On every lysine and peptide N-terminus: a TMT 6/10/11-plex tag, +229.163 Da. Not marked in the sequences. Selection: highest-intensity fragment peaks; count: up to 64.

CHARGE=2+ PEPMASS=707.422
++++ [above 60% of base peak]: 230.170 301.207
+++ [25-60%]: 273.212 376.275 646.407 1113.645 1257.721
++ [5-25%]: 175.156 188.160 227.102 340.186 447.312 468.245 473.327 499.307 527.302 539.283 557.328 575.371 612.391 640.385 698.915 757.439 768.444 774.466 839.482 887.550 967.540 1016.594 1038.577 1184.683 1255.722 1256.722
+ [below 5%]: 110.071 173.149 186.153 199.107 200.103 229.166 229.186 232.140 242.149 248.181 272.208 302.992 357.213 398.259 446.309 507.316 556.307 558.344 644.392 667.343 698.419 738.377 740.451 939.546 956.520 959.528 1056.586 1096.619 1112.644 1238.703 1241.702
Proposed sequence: APELQAQAK
Match confidence: very strong
Could also be: none close
Modified residues: only the fixed ones | Formula: C57[13C]8H110N14[15N]2O18 | Calculated monoisotopic mass: 1412.8393 Da | Explained intensity: 80% | Source protein: Apolipoprotein A-II (APOA2, P83704) | Residues: 31-39 | Observed mass: 1412.829 Da | Stretches of unproven order: none
Fragment annotation: 230.17 -> intact tag | 301.21 -> b1 | 1113.65 -> y8 | 273.21 -> a1 | 646.41 -> y4 | 376.28 -> y1 | 447.31 -> y2 | 575.37 -> y3 | 527.30 -> b3 | 768.44 -> b5 | 774.47 -> y5 | 227.10 -> internal-PE | 887.55 -> y6 | 640.39 -> b4 | 967.54 -> b7 | 839.48 -> b6 | 340.19 -> internal-PEL | 468.25 -> internal-PELQ | 757.44 -> y5-17 | 557.33 -> y8^2 | 612.39 -> a4 | 1038.58 -> b8 | 539.28 -> internal-PELQA | 698.92 -> p-17^2 | 1016.59 -> y7 | 499.31 -> a3 | 199.11 -> internal-PE-28 | 667.34 -> internal-PELQAQ | 558.34 -> y3-17 | 740.45 -> a5 | 1096.62 -> y8-17 | 698.42 -> p-18^2 | 939.55 -> a7 | 242.15 -> internal-LQ | 200.10 -> internal-QA | 398.26 -> b2

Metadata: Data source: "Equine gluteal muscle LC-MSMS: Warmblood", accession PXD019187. organism=Equus caballus. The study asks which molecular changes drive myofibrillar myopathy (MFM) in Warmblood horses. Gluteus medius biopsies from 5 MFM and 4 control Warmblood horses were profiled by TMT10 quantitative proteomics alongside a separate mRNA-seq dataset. Conditions of this sample: strain: Warmblood; material: gluteus medius muscle; mixed groups: myofibrillar myopathy and control horses in one TMT10 set; extract: RIPA buffer protein extract, tryptic peptides. Digestion enzyme: trypsin. Acquisition instrument: Q Exactive HF.